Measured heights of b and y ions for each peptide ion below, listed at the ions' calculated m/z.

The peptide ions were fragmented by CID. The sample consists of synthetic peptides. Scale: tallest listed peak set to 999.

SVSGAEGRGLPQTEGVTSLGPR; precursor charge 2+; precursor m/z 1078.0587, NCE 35
329.193 10 y(3)
442.277 30 y(4)
529.309 40 y(5)
570.294 10 b(12)²⁺
630.357 40 y(6)
729.425 20 y(7)
744.363 130 b(8)
784.431 50 y(15)²⁺
786.447 470 y(8)
801.385 60 b(9)
812.942 999 y(16)²⁺
813.908 90 b(17)²⁺
877.463 30 y(17)²⁺
912.982 30 y(18)²⁺
914.469 230 b(10)
915.489 90 y(9)
941.492 80 y(19)²⁺
985.008 50 y(20)²⁺
991.003 10 b(21)²⁺
1011.522 20 b(11)
1016.537 90 y(10)
1034.543 70 y(21)²⁺
1139.580 60 b(12)
1144.596 20 y(11)
1240.628 40 b(13)
1241.648 719 y(12)
1354.733 80 y(13)
1369.671 370 b(14)
1411.754 370 y(14)
1426.692 30 b(15)
1525.760 70 b(16)
1626.808 40 b(17)
1713.840 30 b(18)
1826.924 80 b(19)
1883.946 70 b(20)
1980.999 30 b(21)

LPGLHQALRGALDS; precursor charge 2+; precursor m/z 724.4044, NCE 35
268.166 30 b(3)
381.250 30 b(4)
405.198 20 y(4)
415.748 10 b(8)²⁺
462.219 20 y(5)
493.798 50 b(9)²⁺
518.309 70 b(5)
522.309 20 b(10)²⁺
534.283 150 y(10)²⁺
557.828 150 b(11)²⁺
590.825 90 y(11)²⁺
614.370 270 b(12)²⁺
618.321 110 y(6)
619.336 460 y(12)²⁺
646.367 60 b(6)
667.862 260 y(13)²⁺
671.883 999 b(13)²⁺
717.404 20 b(7)
731.405 40 y(7)
802.442 160 y(8)
830.488 50 b(8)
930.500 160 y(9)
986.589 60 b(9)
1067.559 160 y(10)
1114.648 20 b(11)
1180.643 20 y(11)
1237.665 60 y(12)

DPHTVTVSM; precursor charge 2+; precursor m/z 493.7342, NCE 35
150.058 217 y(1)
213.087 22 b(2)
237.090 999 y(2)
336.159 87 y(3)
350.146 22 b(3)
375.693 43 b(7)²⁺
387.694 22 y(7)²⁺
419.209 304 b(8)²⁺
436.221 76 y(8)²⁺
437.206 239 y(4)
451.194 22 b(4)
536.275 33 y(5)
550.262 195 b(5)
637.323 33 y(6)
651.310 152 b(6)
750.378 988 b(7)
774.381 22 y(7)
837.410 695 b(8)

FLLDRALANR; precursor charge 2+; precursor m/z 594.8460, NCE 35
175.119 50 y(1)
261.160 90 b(2)
289.162 20 y(2)
350.714 999 y(6)²⁺
360.199 60 y(3)
408.228 20 y(7)²⁺
464.770 40 y(8)²⁺
473.283 90 y(4)
489.271 20 b(4)
521.312 40 y(9)²⁺
544.320 210 y(5)
645.372 80 b(5)
700.421 20 y(6)
716.409 40 b(6)
829.493 110 b(7)
900.530 80 b(8)
928.532 20 y(8)
1014.573 240 b(9)

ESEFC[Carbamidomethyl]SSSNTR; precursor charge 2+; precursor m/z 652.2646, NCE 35
217.082 20 b(2)
276.167 130 y(2)
346.124 100 b(3)
390.210 190 y(3)
406.172 50 y(7)²⁺
477.242 430 y(4)
479.706 240 y(8)²⁺
493.193 90 b(4)
544.227 230 y(9)²⁺
564.274 559 y(5)
587.743 40 y(10)²⁺
740.256 40 b(6)
811.336 999 y(7)
827.288 40 b(7)
914.320 20 b(8)
958.405 400 y(8)
1028.363 30 b(9)
1087.447 60 y(9)
1129.410 30 b(10)

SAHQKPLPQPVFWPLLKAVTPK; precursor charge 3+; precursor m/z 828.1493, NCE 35
244.166 22 y(2)
258.163 44 y(5)²⁺
276.648 33 b(5)²⁺
296.135 44 b(3)
322.211 11 y(6)²⁺
325.174 33 b(6)²⁺
345.213 44 y(3)
378.753 11 y(7)²⁺
381.716 33 b(7)²⁺
424.194 144 b(4)
430.243 44 b(8)²⁺
435.295 33 y(8)²⁺
444.282 33 y(4)
483.821 67 y(9)²⁺
494.272 89 b(9)²⁺
515.319 389 y(5)
542.799 611 b(10)²⁺
552.289 89 b(5)
576.861 78 y(10)²⁺
592.333 211 b(11)²⁺
643.414 100 y(6)
649.342 67 b(6)
650.395 189 y(11)²⁺
665.867 322 b(12)²⁺
699.929 155 y(12)²⁺
748.455 455 y(13)²⁺
756.498 178 y(7)
758.907 511 b(13)²⁺
762.426 333 b(7)
807.433 300 b(14)²⁺
812.485 322 y(14)²⁺
859.478 67 b(8)
861.011 433 y(15)²⁺
863.975 155 b(15)²⁺
869.582 55 y(8)
917.553 78 y(16)²⁺
920.517 155 b(16)²⁺
966.079 455 y(17)²⁺
966.635 999 y(9)
984.565 477 b(17)²⁺
987.537 300 b(9)
1020.083 133 b(18)²⁺
1030.127 333 y(18)²⁺
1069.617 266 b(19)²⁺
1084.590 67 b(10)
1094.156 166 y(19)²⁺
1120.141 511 b(20)²⁺
1152.714 266 y(10)
1162.686 155 y(20)²⁺
1168.667 33 b(21)²⁺
1183.658 133 b(11)
1198.204 33 y(21)²⁺
1299.782 244 y(11)
1330.727 78 b(12)
1398.851 33 y(12)
1495.904 122 y(13)
1516.806 44 b(13)

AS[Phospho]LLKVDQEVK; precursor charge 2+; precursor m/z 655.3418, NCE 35
246.181 779 y(2)
297.157 60 b(5)²⁺
352.127 50 b(3)
359.193 20 y(6)²⁺
375.224 70 y(3)
404.204 40 b(7)²⁺
423.240 40 y(7)²⁺
465.211 210 b(4)
468.234 50 b(8)²⁺
479.782 100 y(8)²⁺
503.282 999 y(4)
532.755 90 b(9)²⁺
536.324 959 y(9)²⁺
582.289 280 b(10)²⁺
593.306 80 b(5)
618.309 669 y(5)
619.823 270 y(10)²⁺
692.374 190 b(6)
717.378 739 y(6)
807.401 380 b(7)
845.473 410 y(7)
935.460 40 b(8)
958.557 150 y(8)
1064.502 420 b(9)
1163.571 190 b(10)

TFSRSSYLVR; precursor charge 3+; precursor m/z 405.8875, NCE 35
249.123 90 b(2)
274.187 30 y(2)
275.671 20 y(4)²⁺
387.271 120 y(3)
484.270 999 y(8)²⁺
550.335 30 y(4)
557.804 100 y(9)²⁺

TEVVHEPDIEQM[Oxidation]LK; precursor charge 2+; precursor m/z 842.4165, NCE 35
330.166 74 b(3)
407.232 25 y(3)
429.234 25 b(4)
535.291 37 y(4)
566.293 148 b(5)
628.303 259 y(10)²⁺
639.304 12 b(11)²⁺
664.333 62 y(5)
677.837 160 y(11)²⁺
695.336 654 b(6)
712.822 37 b(12)²⁺
727.371 160 y(12)²⁺
777.417 136 y(6)
792.389 25 b(7)
892.444 25 y(7)
907.416 99 b(8)
989.497 999 y(8)
1020.500 49 b(9)
1118.540 321 y(9)
1149.542 86 b(10)
1255.599 271 y(10)
1277.601 49 b(11)
1354.667 37 y(11)
1424.636 25 b(12)
1537.720 25 b(13)

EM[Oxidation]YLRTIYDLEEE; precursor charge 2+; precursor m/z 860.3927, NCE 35
277.085 100 b(2)
406.146 140 y(3)
440.149 20 b(3)
519.230 150 y(4)
543.768 10 b(8)²⁺
553.233 20 b(4)
584.280 30 y(9)²⁺
601.282 120 b(9)²⁺
634.257 300 y(5)
640.822 20 y(10)²⁺
657.824 130 b(10)²⁺
709.334 160 b(5)
722.354 380 y(11)²⁺
786.866 999 b(12)²⁺
795.871 60 y(12)²⁺
797.320 509 y(6)
810.381 140 b(6)
910.404 70 y(7)
923.466 759 b(7)
1011.452 100 y(8)
1086.529 819 b(8)
1167.553 130 y(9)
1201.556 400 b(9)
1280.637 60 y(10)
1314.640 719 b(10)
1443.682 759 b(11)
1572.725 20 b(12)